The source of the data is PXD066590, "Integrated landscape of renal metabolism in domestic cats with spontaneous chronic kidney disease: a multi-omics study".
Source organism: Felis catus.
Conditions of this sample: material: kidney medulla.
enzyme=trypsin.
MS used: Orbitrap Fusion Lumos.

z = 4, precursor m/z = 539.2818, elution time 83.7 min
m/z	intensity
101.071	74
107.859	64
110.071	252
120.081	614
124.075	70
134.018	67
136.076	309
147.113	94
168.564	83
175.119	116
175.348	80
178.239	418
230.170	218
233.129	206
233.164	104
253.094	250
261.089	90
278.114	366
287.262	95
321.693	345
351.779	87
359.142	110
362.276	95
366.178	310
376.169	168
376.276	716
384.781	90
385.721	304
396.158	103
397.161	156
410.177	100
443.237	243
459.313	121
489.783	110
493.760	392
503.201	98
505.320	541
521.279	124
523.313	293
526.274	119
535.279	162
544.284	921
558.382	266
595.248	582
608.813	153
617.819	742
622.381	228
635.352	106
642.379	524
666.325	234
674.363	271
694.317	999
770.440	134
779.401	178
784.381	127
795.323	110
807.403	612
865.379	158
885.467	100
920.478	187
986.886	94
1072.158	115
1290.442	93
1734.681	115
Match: DHLGGDVLLFTTDGAHEK(tmt)
ID confidence: confident, 99%
Alternatives: none
Modified residues: a TMT 6/10/11-plex tag on K18
Molecular formula: C92[13C]4H149N24[15N]O31
Calculated monoisotopic mass: 2153.0956 Da
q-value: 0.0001
Precursor neutral mass: 2153.098 Da
Order not shown by the fragments: D1-H2, G4-D6, G14-A15
Fragment annotation: b7 = 694.317, y8(2+) = 544.284, y9(2+) = 617.819, y1 = 376.276, Imm-F = 120.081, b8 = 807.403, b6 = 595.248, y2 = 505.320, y3 = 642.379, y7(2+) = 493.760, y3(2+) = 321.693, b3 = 366.178, y5(2+) = 385.721, y10(2+) = 674.363, Imm-H = 110.071, b2 = 253.094, y6(2+) = 443.237, a7 = 666.325, tag ion = 230.170, b9 = 920.478, a8 = 779.401, y8-H2O(2+) = 535.279, y9-H2O(2+) = 608.813, y5 = 770.440, y6 = 885.467